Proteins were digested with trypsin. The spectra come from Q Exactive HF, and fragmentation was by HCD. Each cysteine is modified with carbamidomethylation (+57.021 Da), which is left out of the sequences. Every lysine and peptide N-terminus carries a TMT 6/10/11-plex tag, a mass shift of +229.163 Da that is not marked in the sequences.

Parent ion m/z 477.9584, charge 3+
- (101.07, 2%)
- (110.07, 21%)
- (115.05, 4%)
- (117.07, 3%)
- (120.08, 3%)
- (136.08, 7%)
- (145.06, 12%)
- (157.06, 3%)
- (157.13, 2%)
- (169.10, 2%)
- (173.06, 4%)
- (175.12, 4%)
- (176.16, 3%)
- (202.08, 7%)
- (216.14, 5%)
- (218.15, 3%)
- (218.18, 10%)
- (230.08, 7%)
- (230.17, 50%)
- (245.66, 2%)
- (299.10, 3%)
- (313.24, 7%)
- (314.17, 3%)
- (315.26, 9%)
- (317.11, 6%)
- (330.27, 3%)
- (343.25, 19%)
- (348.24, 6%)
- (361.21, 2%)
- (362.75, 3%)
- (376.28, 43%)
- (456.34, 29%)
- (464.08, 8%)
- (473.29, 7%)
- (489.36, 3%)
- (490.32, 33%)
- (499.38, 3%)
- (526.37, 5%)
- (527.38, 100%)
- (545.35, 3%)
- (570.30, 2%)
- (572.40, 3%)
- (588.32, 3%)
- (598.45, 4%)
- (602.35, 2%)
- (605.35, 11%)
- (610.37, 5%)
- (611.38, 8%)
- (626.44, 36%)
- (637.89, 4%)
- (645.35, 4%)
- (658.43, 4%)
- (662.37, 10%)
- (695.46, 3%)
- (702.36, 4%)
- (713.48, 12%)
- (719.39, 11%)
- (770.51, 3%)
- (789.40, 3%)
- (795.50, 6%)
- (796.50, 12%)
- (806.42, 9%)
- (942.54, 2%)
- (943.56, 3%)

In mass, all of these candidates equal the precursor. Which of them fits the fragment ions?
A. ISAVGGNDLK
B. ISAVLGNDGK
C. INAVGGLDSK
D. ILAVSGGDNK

ILAVSGGDNK (D).

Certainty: 99%
Peak identities:
| m/z | ion |
|---|---|
| 527.38 | b(3) |
| 230.17 | whole tag |
| 376.28 | y(1) |
| 626.44 | b(4) |
| 490.32 | y(2) |
| 456.34 | b(2) |
| 343.25 | b(1) |
| 145.06 | internal SG |
| 713.48 | b(5) |
| 605.35 | y(3) |
| 719.39 | y(5) |
| 662.37 | y(4) |
| 315.26 | a(1) |
| 806.42 | y(6) |
| 230.08 | internal DN |
| 473.29 | y(2)-NH3 |
| 202.08 | internal SGG |
| 317.11 | internal SGGD |
| 173.06 | internal GD |
| 598.45 | a(4) |
| 115.05 | internal GG |
| 645.35 | y(4)-NH3 |
| 702.36 | y(5)-NH3 |
| 499.38 | a(3) |
| 117.07 | internal SG-CO |
| 588.32 | y(3)-NH3 |
| 789.40 | y(6)-NH3 |
| 770.51 | b(6) |
| 695.46 | b(5)-H2O |
| 245.66 | y(2)^2 |
| 942.54 | b(8) |